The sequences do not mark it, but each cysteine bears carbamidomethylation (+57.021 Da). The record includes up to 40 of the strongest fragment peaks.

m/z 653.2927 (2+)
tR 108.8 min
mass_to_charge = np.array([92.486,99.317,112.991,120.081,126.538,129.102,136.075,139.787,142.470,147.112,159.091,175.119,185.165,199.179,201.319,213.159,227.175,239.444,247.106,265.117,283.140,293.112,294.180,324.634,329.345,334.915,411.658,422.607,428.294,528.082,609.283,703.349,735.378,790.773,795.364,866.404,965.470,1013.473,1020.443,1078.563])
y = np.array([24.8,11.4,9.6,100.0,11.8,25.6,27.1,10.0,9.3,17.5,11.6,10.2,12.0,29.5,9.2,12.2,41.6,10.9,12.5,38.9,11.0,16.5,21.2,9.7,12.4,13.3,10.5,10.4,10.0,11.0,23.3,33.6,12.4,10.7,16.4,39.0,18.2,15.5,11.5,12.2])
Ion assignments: {"120.081": "immonium F", "866.404": "y7", "265.117": "a2", "136.075": "immonium Y", "129.102": "y1-18", "609.283": "y5", "294.180": "y2", "147.112": "y1", "293.112": "b2", "795.364": "y6", "1013.473": "y8", "159.091": "immonium W"}
Suggested sequence: EYFAWEGEFK [0.99]
Mods: none; Precursor error: -0.4 ppm; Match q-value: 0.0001; Species: Sparus aurata; Measured neutral mass: 1304.571 Da

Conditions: Sample source (organism): Sparus aurata. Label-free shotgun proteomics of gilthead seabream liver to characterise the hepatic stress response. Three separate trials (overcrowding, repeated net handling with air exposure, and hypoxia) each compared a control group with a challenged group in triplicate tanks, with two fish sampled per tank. Conditions of this sample: material: liver; trial: overcrowding; time: 54 days. Enzyme used for proteolysis: trypsin. Analysis was carried out on Q Exactive.